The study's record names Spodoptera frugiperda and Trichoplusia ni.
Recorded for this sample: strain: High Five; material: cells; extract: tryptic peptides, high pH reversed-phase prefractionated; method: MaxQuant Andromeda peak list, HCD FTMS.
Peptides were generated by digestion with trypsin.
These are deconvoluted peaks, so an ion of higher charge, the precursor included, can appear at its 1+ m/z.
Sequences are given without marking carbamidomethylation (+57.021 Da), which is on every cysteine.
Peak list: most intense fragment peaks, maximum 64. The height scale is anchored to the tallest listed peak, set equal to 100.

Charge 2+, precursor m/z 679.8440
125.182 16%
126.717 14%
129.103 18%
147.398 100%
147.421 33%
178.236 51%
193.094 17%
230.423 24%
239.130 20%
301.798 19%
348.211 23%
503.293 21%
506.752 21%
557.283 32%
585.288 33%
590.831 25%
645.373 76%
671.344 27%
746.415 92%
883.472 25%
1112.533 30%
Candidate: VFNDHTAAATGVR
Certainty: high
Other possibilities: none
Modified residues: none
Elemental formula: C58H91N19O19
Calculated mass: 1357.6739 Da
Error: -0.3 ppm
Bonds covered: 5 of 12
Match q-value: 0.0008
Source protein: Pre-mRNA-processing factor 19 (LOC113504409, A0A7E5WP71)
Residues: 464-476
Organism: Trichoplusia ni
Ion assignments:
503.293 y5
645.373 y7
746.415 y8
883.472 y9
1112.533 y11